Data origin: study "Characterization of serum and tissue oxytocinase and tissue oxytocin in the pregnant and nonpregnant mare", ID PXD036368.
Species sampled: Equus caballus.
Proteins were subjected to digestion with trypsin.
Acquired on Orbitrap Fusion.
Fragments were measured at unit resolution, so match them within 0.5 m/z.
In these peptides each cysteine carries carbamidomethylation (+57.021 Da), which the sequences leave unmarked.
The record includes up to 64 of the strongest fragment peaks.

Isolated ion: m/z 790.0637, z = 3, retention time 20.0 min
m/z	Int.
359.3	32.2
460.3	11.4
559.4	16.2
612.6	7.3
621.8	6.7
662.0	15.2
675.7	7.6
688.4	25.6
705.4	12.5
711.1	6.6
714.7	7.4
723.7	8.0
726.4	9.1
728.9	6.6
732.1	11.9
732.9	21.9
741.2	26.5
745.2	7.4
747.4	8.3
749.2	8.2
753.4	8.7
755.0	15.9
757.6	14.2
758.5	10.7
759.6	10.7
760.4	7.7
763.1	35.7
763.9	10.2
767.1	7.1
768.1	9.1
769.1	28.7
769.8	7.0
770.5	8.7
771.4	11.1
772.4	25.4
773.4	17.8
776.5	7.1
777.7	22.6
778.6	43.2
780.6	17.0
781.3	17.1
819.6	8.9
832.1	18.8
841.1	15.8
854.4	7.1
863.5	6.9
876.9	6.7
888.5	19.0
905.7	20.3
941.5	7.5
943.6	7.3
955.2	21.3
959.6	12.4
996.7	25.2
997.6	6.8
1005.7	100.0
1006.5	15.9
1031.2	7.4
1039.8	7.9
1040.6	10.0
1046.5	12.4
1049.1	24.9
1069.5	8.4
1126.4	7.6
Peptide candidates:
1. AHSTEQVTSQGPVSATVEVTSPR (secure)
PTMs: none
Calculated monoisotopic mass: 2367.1666 Da
Precursor error: +1.1 ppm
Explained intensity: 49%
Bond coverage: 13 of 22
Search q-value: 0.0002
Protein match: Synemin (SYNM, A0A9L0S1K2)
Residues: 1085-1107
Precursor neutral mass: 2367.169 Da
Residues the ladder does not order: A1-V7, P12-V13, T16-V17, P22-R23
Fragment annotation:
- b20++, 1005.7
- y3, 359.3
- b15++, 741.2
- y6, 688.4
- b20-H2O++, 996.7
- b21++, 1049.1
- b19++, 955.2
- b18++, 905.7
- y8, 888.5
- b17-H2O++, 832.1
- y5, 559.4
- b17++, 841.1
- b13++, 662.0
- b14++ or y14-H2O++, 705.4
- y9, 959.6
- y10, 1046.5
- b15-H2O++, 732.1
- y4, 460.3
- y7-NH3, 770.5
- b7, 753.4
- b10, 1069.5
- b11, 1126.4
- y14++, 714.7
- b8, 854.4
- y12++, 621.8